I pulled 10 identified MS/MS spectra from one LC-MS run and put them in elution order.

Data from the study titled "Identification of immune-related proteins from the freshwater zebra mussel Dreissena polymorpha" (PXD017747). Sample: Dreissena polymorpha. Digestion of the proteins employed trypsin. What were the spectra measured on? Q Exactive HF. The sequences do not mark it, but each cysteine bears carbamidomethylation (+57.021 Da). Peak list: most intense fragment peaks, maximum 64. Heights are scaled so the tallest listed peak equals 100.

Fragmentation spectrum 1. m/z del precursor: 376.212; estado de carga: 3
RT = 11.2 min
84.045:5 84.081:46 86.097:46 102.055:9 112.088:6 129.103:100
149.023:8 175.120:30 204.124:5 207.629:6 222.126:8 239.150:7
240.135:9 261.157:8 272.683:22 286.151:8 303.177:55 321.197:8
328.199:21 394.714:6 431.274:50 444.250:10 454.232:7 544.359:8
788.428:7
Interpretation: [Gln->pyro-Glu]-QKVDELKQR
Confidence: confident, 99%
Fragment assignments: 303.177 = y2 | 431.274 = y3 | 86.097 = L/I immonium | 84.081 = K-NH3 immonium | 175.120 = y1 | 272.683 = y4(2+) | 328.199 = y5-H2O(2+) | 444.250 = y7(2+) | 240.135 = b2 | 102.055 = E immonium | 321.197 = b3-H2O | 544.359 = y4 | 286.151 = y2-NH3 | 222.126 = b2-H2O | 454.232 = b4 | 788.428 = y6 | 112.088 = R-NH3 immonium | 394.714 = y6(2+) | 207.629 = y3-NH3(2+) | 84.045 = a1

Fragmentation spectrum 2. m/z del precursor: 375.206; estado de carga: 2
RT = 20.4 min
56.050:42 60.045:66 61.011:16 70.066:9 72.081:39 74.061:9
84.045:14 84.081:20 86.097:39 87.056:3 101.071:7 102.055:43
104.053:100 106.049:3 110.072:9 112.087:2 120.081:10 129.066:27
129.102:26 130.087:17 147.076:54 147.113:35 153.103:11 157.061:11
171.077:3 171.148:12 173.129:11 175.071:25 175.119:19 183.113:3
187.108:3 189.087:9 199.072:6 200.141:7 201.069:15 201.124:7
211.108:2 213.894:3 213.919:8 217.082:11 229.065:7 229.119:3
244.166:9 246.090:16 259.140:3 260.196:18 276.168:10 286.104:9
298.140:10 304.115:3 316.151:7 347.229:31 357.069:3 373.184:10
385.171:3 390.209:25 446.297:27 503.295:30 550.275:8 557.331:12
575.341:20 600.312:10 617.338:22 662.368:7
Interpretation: SSEVSLK
Confidence: confident, 99%
Fragment assignments: 60.045 = a1 | 147.076 = a2 | 102.055 = E immonium | 72.081 = V immonium | 86.097 = L/I immonium | 147.113 = y1 | 347.229 = y3 | 446.297 = y4 | 129.102 = y1-H2O | 175.071 = b2 | 575.341 = y5 | 84.081 = K-NH3 immonium | 260.196 = y2 | 130.087 = y1-NH3 | 84.045 = E-H2O immonium | 557.331 = y5-H2O | 157.061 = b2-H2O | 298.140 = SEV-H2O internal | 286.104 = b3-H2O | 662.368 = y6 | 316.151 = SEV internal | 385.171 = b4-H2O | 304.115 = b3

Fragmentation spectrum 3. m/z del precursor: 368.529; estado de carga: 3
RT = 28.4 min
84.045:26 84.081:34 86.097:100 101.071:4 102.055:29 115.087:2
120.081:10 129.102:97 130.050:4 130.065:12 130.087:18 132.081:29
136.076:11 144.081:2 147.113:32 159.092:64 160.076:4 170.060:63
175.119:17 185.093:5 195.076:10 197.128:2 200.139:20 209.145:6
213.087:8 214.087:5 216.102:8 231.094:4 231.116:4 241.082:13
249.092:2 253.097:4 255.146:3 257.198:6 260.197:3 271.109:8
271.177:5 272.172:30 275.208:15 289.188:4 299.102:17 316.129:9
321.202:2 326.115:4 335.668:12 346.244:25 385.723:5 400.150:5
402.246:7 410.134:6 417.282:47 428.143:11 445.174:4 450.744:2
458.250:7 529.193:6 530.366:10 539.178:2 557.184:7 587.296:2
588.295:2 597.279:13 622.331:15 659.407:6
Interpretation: WEEELAAKK
Confidence: confident, 99%
Fragment assignments: 86.097 = L/I immonium | 129.102 = y1-H2O | 159.092 = W immonium | 417.282 = y4 | 84.081 = K-NH3 immonium | 147.113 = y1 | 102.055 = E immonium | 84.045 = E-H2O immonium | 346.244 = y3 | 130.087 = y1-NH3 | 275.208 = y2 | 530.366 = y5 | 316.129 = b2 | 257.198 = y2-H2O | 209.145 = y4(2+) | 659.407 = y6 | 385.723 = y7-H2O(2+) | 271.177 = AAK internal | 445.174 = b3 | 321.202 = y6-H2O(2+)

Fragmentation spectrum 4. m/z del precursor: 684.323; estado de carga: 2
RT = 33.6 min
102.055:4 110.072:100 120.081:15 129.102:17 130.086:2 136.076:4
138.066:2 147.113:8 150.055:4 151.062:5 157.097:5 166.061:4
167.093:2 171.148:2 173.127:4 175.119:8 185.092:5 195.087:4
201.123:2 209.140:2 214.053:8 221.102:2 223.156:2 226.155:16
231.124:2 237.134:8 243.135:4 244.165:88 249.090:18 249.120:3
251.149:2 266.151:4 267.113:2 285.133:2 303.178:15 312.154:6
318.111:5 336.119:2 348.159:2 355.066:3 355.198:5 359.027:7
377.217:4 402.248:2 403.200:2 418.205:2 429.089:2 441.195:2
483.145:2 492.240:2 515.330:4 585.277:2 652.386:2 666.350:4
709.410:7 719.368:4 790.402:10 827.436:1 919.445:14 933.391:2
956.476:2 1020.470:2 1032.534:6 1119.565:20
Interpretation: TM[Oxidation]SIEAQVDTTR
Confidence: fairly confident, 90%
Fragment assignments: 1119.565 = y10 | 249.090 = b2 | 919.445 = y8 | 790.402 = y7 | 175.119 = y1 | 1032.534 = y9 | 185.092 = b2-CH4SO | 318.111 = b3-H2O | 719.368 = y6 | 102.055 = E immonium | 377.217 = y3 | 336.119 = b3 | 492.240 = y4

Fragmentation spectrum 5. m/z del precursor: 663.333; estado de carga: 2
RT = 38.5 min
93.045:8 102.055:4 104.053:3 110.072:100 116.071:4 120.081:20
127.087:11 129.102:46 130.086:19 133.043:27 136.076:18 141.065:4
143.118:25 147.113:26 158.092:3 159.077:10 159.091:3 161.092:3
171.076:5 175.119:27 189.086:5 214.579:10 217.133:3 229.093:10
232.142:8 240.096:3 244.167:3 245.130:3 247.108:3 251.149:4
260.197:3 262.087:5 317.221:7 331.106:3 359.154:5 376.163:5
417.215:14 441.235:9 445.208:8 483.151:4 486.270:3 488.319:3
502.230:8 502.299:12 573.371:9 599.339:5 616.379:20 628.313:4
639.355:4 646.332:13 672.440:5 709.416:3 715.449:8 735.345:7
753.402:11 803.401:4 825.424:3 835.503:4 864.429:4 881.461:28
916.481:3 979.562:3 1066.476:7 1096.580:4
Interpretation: [Gln->pyro-Glu]-QYGIGANHGQGIK
Confidence: confident, 99%
Fragment assignments: 110.072 = H immonium | 129.102 = y1-H2O | 881.461 = y9 | 147.113 = y1 | 130.086 = y1-NH3 | 136.076 = Y immonium | 417.215 = a4 | 502.299 = y5 | 753.402 = y7 | 441.235 = y9(2+) | 445.208 = b4 | 502.230 = b5 | 317.221 = y3 | 1066.476 = b11 | 639.355 = y6 | 864.429 = y9-NH3 | 247.108 = a2 | 260.197 = y2

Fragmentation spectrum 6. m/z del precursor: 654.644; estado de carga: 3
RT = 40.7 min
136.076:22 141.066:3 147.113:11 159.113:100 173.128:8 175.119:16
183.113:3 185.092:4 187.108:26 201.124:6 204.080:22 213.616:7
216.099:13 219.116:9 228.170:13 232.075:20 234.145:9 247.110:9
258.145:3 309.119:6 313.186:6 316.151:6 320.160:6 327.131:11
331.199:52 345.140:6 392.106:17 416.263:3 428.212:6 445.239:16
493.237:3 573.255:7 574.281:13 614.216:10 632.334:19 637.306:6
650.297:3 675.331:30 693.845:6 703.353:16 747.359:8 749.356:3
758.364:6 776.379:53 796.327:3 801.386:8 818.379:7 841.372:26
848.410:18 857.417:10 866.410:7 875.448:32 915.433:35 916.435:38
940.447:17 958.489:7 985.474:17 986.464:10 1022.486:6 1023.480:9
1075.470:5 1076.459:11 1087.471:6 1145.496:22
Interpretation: VKYGYDDVM[Oxidation]VTTENPSK
Confidence: confident, 99%
Fragment assignments: 776.379 = y7 | 331.199 = y3 | 875.448 = y8 | 675.331 = y6 | 841.372 = b7 | 136.076 = Y immonium | 940.447 = b8 | 445.239 = y4 | 574.281 = y5 | 228.170 = b2 | 327.131 = TEN-H2O internal | 147.113 = y1 | 1023.480 = b9-CH4SO | 234.145 = y2 | 958.489 = y9-CH4SO | 345.140 = TEN internal | 428.212 = y4-NH3 | 1087.471 = b9 | 758.364 = y7-H2O | 313.186 = y3-H2O | 1022.486 = y9
Probably co-isolated: CACPDGWEGVR/2 at m/z 653.77, with 175.119 = y1 | 232.075 = b2 | 392.106 = b3 | 703.353 = y6 | 818.379 = y7 | 915.433 = y8

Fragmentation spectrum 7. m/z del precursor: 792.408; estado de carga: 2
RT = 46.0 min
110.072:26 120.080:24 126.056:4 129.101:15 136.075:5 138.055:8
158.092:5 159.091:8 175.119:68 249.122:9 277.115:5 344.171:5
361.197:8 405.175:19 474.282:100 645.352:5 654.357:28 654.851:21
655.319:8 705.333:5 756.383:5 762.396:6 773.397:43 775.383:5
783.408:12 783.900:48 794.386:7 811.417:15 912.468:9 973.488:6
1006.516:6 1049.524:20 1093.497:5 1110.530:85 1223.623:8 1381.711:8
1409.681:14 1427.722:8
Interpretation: FEQLHRPSDLWR
Confidence: confident, 99%
Fragment assignments: 474.282 = y3 | 1110.530 = b9 | 175.119 = y1 | 783.900 = precursor-NH3(2+) | 773.397 = y6 | 654.357 = y10(2+) | 110.072 = H immonium | 120.080 = F immonium | 1049.524 = y8-NH3 | 405.175 = b3 | 811.417 = b6 | 1409.681 = b11 | 783.408 = precursor-H2O(2+) | 249.122 = a2 | 912.468 = y7-NH3 | 159.091 = W immonium | 361.197 = y2 | 1223.623 = b10 | 655.319 = b5 | 794.386 = b6-NH3 | 645.352 = y10-H2O(2+) | 344.171 = y2-NH3 | 158.092 = y1-NH3 | 277.115 = b2 | 1093.497 = b9-NH3

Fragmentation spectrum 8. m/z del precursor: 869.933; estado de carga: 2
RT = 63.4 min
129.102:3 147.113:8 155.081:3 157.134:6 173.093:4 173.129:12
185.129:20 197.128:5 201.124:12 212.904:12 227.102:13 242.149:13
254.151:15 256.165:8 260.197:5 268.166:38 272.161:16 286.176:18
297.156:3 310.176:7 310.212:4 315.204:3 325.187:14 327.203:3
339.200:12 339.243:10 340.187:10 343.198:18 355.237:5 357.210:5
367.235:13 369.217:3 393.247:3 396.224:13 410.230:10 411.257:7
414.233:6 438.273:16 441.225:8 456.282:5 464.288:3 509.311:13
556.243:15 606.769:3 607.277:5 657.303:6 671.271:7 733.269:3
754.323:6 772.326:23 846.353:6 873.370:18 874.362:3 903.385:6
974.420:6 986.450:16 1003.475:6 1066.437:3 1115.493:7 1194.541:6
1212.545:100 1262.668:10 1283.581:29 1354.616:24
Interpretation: LATVAAPELTTDDMYK
Confidence: confident, 99%
Fragment assignments: 1212.545 = y10 | 268.166 = b3-H2O | 1283.581 = y11 | 1354.616 = y12 | 772.326 = y6 | 185.129 = b2 | 286.176 = b3 | 873.370 = y7 | 343.198 = ATVA internal | 272.161 = ATV internal | 438.273 = b5-H2O | 986.450 = y8 | 254.151 = ATV-H2O internal | 556.243 = y4 | 227.102 = PE internal | 242.149 = VAA internal | 367.235 = b4-H2O | 509.311 = b6-H2O | 173.129 = TV-CO internal | 201.124 = TV internal | 339.200 = VAAP internal | 340.187 = PEL internal | 147.113 = y1 | 310.176 = y2 | 671.271 = y5 | 1115.493 = y9 | 157.134 = a2 | 1194.541 = y10-H2O | 456.282 = b5 | 173.093 = AT internal | 155.081 = AT-H2O internal | 129.102 = y1-H2O

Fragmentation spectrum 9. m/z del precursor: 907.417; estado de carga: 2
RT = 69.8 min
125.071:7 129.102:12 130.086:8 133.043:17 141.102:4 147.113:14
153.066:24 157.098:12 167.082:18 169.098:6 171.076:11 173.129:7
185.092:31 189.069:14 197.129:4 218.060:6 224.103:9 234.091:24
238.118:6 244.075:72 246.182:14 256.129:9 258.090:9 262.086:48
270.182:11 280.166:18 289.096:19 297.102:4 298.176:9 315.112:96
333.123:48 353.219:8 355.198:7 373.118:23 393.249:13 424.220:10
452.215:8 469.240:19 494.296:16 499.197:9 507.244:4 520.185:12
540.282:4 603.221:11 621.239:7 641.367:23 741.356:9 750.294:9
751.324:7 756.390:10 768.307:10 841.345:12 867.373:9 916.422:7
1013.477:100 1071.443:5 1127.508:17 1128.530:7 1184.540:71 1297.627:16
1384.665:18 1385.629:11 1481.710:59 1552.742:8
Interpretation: CTAPSIGNPCDFTFVK
Confidence: confident, 99%
Fragment assignments: 1013.477 = y8 | 315.112 = b3-H2O | 244.075 = b2-H2O | 1184.540 = y10 | 1481.710 = y13 | 262.086 = b2 | 333.123 = b3 | 185.092 = PS internal | 234.091 = a2 | 641.367 = y5 | 373.118 = PCD internal | 469.240 = PSIGN internal | 167.082 = PS-H2O internal | 280.166 = PSI-H2O internal | 1384.665 = y12 | 1127.508 = y9 | 133.043 = a1 | 494.296 = y4 | 1297.627 = y11 | 147.113 = y1 | 246.182 = y2 | 393.249 = y3 | 520.185 = PCDF internal | 129.102 = y1-H2O | 157.098 = PS-CO internal | 756.390 = y6 | 768.307 = PCDFTF internal | 499.197 = b5-H2O | 741.356 = y13(2+) | 256.129 = APS internal | 298.176 = PSI internal | 258.090 = PC internal | 1552.742 = y14 | 130.086 = y1-NH3 | 916.422 = y7 | 355.198 = PSIG internal | 169.098 = AP internal | 238.118 = APS-H2O internal | 141.102 = AP-CO internal | 507.244 = y8(2+)

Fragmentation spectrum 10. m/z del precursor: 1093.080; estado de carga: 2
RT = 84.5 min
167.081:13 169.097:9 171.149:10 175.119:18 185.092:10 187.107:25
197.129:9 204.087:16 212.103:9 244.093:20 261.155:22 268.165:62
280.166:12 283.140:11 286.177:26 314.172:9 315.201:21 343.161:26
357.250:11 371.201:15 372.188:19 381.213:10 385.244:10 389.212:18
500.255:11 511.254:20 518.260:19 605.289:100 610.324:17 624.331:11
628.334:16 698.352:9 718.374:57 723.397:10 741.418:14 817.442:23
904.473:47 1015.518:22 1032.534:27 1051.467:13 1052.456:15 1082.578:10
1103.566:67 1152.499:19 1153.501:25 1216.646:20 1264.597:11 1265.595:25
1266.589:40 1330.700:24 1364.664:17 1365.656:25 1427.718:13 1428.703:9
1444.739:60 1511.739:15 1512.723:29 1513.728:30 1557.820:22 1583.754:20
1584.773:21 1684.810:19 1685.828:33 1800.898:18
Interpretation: VSVVDQINNLAQSVISEQNK
Confidence: confident, 99%
Fragment assignments: 605.289 = y5 | 1103.566 = y10 | 268.165 = b3-H2O | 1444.739 = y13 | 718.374 = y6 | 904.473 = y8 | 1032.534 = y9 | 343.161 = VDQ internal | 286.177 = b3 | 187.107 = b2 | 1330.700 = y12 | 817.442 = y7 | 261.155 = y2 | 1557.820 = y14 | 1015.518 = y9-NH3 | 1216.646 = y11 | 244.093 = DQ internal | 518.260 = y4 | 372.188 = y3-NH3 | 1800.898 = y16 | 389.212 = y3 | 610.324 = b6-H2O | 628.334 = b6 | 371.201 = y3-H2O | 741.418 = b7 | 1427.718 = y13-NH3 | 357.250 = a4 | 723.397 = b7-H2O | 1082.578 = b10 | 385.244 = b4 | 169.097 = b2-H2O | 314.172 = VVD internal